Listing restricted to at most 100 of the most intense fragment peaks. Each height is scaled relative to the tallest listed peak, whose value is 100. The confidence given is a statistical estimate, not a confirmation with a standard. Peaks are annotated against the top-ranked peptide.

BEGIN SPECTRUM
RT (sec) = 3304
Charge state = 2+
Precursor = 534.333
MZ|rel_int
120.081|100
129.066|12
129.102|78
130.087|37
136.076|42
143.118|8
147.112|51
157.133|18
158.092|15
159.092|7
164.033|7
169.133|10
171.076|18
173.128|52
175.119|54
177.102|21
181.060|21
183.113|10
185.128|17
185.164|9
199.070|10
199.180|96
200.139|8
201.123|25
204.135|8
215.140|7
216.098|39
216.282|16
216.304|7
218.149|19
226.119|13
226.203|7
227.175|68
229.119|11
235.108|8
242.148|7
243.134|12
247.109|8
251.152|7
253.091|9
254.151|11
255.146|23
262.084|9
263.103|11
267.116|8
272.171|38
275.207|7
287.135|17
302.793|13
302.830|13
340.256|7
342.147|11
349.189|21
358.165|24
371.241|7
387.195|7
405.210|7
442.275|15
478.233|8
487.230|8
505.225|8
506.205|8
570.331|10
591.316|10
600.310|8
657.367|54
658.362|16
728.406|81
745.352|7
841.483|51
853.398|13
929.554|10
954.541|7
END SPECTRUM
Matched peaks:
175.119	y_1+
272.171	y_2+
371.241	y_3+
442.275	y_4+
570.331	y_5+
657.367	y_6+
728.406	y_7+
841.483	y_8+
227.175	b_2+
340.256	b_3+
158.092	y_1-NH3+
255.146	y_2-NH3+
199.180	a_2+
287.135	int(ASQ)
Candidate sequences: {"LLIASQAVPR": 0.99}
Modifications: none
Formula: C48H86N14O13
Monoisotopic mass: 1066.6499 Da
Explained intensity: 35%
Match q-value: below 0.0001
Taxon: Proteus mirabilis
Observed mass: 1066.651 Da
Order not fixed by the main ion series: none

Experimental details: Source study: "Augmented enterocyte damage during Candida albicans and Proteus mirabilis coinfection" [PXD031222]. The study covers Candida albicans and Proteus mirabilis HI4320. Sample details: strain: HI4320; medium: KBM cell culture medium; treatment: none (unconditioned medium); time: 5 h. The proteins were cleaved with trypsin. Instrument: Q Exactive HF.